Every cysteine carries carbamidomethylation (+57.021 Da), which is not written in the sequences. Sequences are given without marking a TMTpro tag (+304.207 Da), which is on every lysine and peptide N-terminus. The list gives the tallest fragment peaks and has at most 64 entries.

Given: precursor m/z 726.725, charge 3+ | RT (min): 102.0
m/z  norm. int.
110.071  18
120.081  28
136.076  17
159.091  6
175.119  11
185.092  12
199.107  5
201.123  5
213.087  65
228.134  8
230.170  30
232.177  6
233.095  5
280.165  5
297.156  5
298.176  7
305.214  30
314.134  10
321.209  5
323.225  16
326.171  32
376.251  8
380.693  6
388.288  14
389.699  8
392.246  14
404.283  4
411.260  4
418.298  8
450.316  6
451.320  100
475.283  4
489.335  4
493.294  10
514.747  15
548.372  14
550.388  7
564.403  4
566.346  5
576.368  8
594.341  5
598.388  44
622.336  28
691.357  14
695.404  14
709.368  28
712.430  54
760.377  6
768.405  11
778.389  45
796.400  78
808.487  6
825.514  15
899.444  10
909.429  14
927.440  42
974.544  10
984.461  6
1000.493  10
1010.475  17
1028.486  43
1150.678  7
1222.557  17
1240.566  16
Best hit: STESSMTPDLLNFK (99%)
Calculated monoisotopic mass: 2177.1535 Da
Share of listed intensity explained: 76%
Bonds covered: 12 of 13
Precursor neutral mass: 2177.153 Da
Ions assigned:
y1: 451.32
y2: 598.39
y3: 712.43
y4: 825.51
y7: 1150.68
b1: 392.25
b2: 493.29
b3: 622.34
b4: 709.37
b5: 796.40
b6: 927.44
b7: 1028.49
b9: 1240.57
y3-NH3: 695.40
y4-NH3: 808.49
b2-H2O: 475.28
b4-H2O: 691.36
b5-H2O: 778.39
b6-H2O: 909.43
b7-H2O: 1010.48
b9-H2O: 1222.56
a3: 594.34
a5: 768.41
a6: 899.44
a7: 1000.49
internal-PD-CO: 185.09
internal-TP: 199.11
internal-PD: 213.09
internal-LN: 228.13
internal-MT: 233.10
internal-TPD: 314.13
internal-PDL: 326.17
imm F: 120.08
cleaved tag: 305.21

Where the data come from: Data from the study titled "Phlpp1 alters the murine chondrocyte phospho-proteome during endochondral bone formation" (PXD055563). Sample from Mus musculus. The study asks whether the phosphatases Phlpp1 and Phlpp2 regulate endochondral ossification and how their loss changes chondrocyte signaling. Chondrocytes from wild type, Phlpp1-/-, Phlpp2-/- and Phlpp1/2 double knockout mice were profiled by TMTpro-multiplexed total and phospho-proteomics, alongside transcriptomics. Experimental condition: material: chondrocytes; extract: total protein (unenriched); fraction: 07. Protease for the digest: trypsin. Recorded on Orbitrap Fusion Lumos.